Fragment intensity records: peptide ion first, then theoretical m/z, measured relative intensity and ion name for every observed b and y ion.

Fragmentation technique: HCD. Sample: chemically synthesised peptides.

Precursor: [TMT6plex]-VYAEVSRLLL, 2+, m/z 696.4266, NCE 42
132.102|4 <y1>, 245.186|14 <y2>, 329.239|84 <b1>, 492.302|34 <b2>, 514.371|7 <y4>,
517.795|52 <b7²⁺>, 563.339|36 <b3>, 574.337|10 <b8²⁺>, 601.403|8 <y5>, 630.879|7 <b9²⁺>,
692.382|100 <b4>, 700.472|23 <y6>, 791.450|36 <b5>, 829.514|7 <y7>, 878.482|16 <b6>,
900.551|16 <y8>, 1063.615|42 <y9>

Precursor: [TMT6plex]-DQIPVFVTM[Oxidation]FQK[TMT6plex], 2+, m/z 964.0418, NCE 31
345.197|20 <b1>, 376.276|13 <y1>, 473.256|53 <b2>, 504.334|7 <y2>, 586.340|100 <b3>,
651.403|9 <y3>, 671.376|3 <y9²⁺>, 683.393|4 <b4>, 782.461|12 <b5>, 798.438|4 <y4>,
899.486|9 <y5>, 929.529|10 <b6>, 998.554|4 <y6>, 1028.598|9 <b7>, 1129.646|4 <b8>,
1145.623|4 <y7>, 1341.744|22 <y9>

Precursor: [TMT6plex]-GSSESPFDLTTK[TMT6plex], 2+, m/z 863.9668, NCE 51
287.192|63 <b1>, 374.224|70 <b2>, 376.276|43 <y1>, 461.256|72 <b3>, 477.323|27 <y2>,
578.371|14 <y3>, 590.298|100 <b4>, 677.330|41 <b5>, 691.455|8 <y4>, 774.383|2 <b6>,
806.482|1 <y5>, 921.452|3 <b7>, 1036.479|15 <b8>

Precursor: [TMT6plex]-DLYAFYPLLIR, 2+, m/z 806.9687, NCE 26
175.119|100 <y1>, 345.197|87 <b1>, 458.281|78 <b2>, 611.424|40 <y5>, 621.345|73 <b3>,
692.382|71 <b4>, 774.487|40 <y6>, 839.450|63 <b5>, 921.556|43 <y7>, 992.593|78 <y8>,
1002.513|97 <b6>, 1155.656|78 <y9>, 1212.650|26 <b8>, 1268.740|63 <y10>, 1325.734|30 <b9>,
1438.818|40 <b10>

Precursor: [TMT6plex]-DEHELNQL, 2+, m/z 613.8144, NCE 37
132.102|3 <y1>, 260.160|4 <y2>, 345.197|16 <b1>, 370.674|100 <b4²⁺>, 374.203|2 <y3>,
427.216|25 <b5²⁺>, 474.240|31 <b2>, 484.238|34 <b6²⁺>, 548.267|6 <b7²⁺>, 611.299|36 <b3>,
740.341|35 <b4>, 853.425|9 <b5>, 967.468|7 <b6>

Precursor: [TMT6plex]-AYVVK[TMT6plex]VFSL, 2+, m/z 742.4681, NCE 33
219.134|2 <y2>, 301.207|44 <b1>, 366.202|1 <y3>, 464.271|29 <b2>, 465.271|4 <y4>,
510.336|57 <b5²⁺>, 510.836|19 <y7²⁺>, 559.871|88 <b6²⁺>, 563.339|29 <b3>, 633.405|100 <b7²⁺>,
662.407|21 <b4>, 676.921|63 <b8²⁺>, 822.529|18 <y5>, 921.597|16 <y6>, 1019.665|2 <b5>,
1020.665|10 <y7>, 1183.729|15 <y8>